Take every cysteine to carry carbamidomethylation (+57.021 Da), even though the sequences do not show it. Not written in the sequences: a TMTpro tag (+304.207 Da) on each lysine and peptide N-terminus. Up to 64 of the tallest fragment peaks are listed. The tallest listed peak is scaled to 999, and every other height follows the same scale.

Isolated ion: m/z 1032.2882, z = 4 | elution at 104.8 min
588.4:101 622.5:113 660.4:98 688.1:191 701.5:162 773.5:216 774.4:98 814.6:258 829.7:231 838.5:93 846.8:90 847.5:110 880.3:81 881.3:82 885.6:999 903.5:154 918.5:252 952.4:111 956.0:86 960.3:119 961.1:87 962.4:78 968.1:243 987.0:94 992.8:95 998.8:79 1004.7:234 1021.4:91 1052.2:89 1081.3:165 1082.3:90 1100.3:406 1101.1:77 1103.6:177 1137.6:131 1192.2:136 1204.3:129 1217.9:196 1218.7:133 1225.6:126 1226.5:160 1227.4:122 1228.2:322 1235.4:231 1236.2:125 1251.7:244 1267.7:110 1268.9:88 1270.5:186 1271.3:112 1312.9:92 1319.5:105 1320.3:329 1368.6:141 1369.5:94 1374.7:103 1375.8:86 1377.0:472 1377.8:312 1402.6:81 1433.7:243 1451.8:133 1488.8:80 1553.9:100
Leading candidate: LLENEETQINGFCIIENFKGFTM(+15.99)QQAASLR
Est. probability: 99%
Could also be: none close
Formula: C169[13C]14H291N43[15N]4O56S2 | Cleavages seen: 14 of 29 | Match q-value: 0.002 | From protein: Retinaldehyde-binding protein 1 (RLBP1, P12271) | Protein positions: 187-216 | Organism: Homo sapiens | Observed mass: 4125.124 Da | Stretches of unproven order: L1-E3, N4-E5, E6-T7, G11-F12, I15-E16, N17-F18, G20-F21, T22-M23, Q24-R30
Ions assigned:
- y7, 773.5
- y9, 1021.4
- y11, 1225.6
- y12^2, 829.7
- y14^2, 960.3
- y16^2, 1081.3
- y17^2, 1137.6
- y18^2, 1217.9
- y20^2, 1319.5
- y20^3, 880.3
- y21^2, 1377.0
- y22^2, 1433.7
- y22^3, 956.0
- y23^3, 998.8
- b3, 660.4
- b5, 903.5
- b9, 1374.7
- b10, 1488.8
- b18^2, 1235.4
- b5-H2O, 885.6
- b9 M+1, 1375.8

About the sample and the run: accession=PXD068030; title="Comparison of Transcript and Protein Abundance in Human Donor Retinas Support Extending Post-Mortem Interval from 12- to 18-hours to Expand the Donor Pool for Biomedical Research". Sample organism: Homo sapiens. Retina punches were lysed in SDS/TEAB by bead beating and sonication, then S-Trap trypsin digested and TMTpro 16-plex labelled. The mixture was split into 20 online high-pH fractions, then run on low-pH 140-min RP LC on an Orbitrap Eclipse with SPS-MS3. Sample details: material: retina (macular punch inferior to fovea); mixed in multiplex: post-mortem interval 12 h and 18 h, 7 donors; fraction: high pH fraction 35% acetonitrile. The peptides come from proteins digested with trypsin. MS instrument: Orbitrap Eclipse | fragmentation: CID. Expect fragment mass errors of up to 0.5 m/z.